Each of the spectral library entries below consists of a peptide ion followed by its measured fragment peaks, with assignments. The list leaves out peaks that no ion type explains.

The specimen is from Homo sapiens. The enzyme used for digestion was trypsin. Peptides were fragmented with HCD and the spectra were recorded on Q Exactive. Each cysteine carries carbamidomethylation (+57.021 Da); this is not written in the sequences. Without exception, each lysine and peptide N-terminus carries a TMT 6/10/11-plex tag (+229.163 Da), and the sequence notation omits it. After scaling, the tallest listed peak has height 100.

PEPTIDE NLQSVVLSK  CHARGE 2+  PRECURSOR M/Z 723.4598
230.170 100 intact tag
242.150 3 internal LQ
316.218 12 a1
344.213 51 b1
376.276 33 y1
429.302 19 a2
457.297 29 b2
463.308 36 y2
557.361 6 a3
576.391 39 y3
585.356 33 b3
644.392 5 a4
654.378 7 b4-H2O
655.364 3 b4-NH3
672.388 34 b4
675.460 32 y4
714.946 19 precursor-NH3++
743.462 12 a5
753.452 9 b5-H2O
754.433 4 b5-NH3
771.456 33 b5
774.528 11 y5
842.531 3 a6
861.560 21 y6
870.524 35 b6
972.591 5 y7-NH3
983.608 16 b7
989.622 14 y7
1070.641 6 b8
1102.705 9 y8
Chance of being right: 99%

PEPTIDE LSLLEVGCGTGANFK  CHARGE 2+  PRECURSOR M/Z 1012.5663
201.123 3 internal SL
230.170 100 intact tag
314.207 2 internal SLL
315.259 27 a1
343.254 41 b1
376.275 43 y1
402.291 9 a2
412.275 7 b2-H2O
430.286 67 b2
515.375 23 a3
523.344 29 y2
525.360 12 b3-H2O
543.370 56 b3
620.360 2 y3-NH3
628.458 9 a4
637.388 20 y3
656.453 53 b4
708.428 9 y4
757.501 15 a5
765.448 18 y5
785.496 92 b5
856.571 8 a6
866.491 7 y6
884.564 27 b6
923.513 17 y7
941.583 7 b7
1004.053 9 precursor-NH3++
1073.624 3 a8
1083.537 12 y8
1101.614 5 b8
1123.536 5 y9-NH3
1140.567 46 y9
1239.633 29 y10
1259.681 4 b10
1316.706 2 b11
1368.672 17 y11
1387.739 3 b12
1464.737 2 y12-NH3
1481.760 12 y12
1501.787 8 b13
1594.846 7 y13
1648.862 2 b14
1681.874 8 y14
Chance of being right: 99%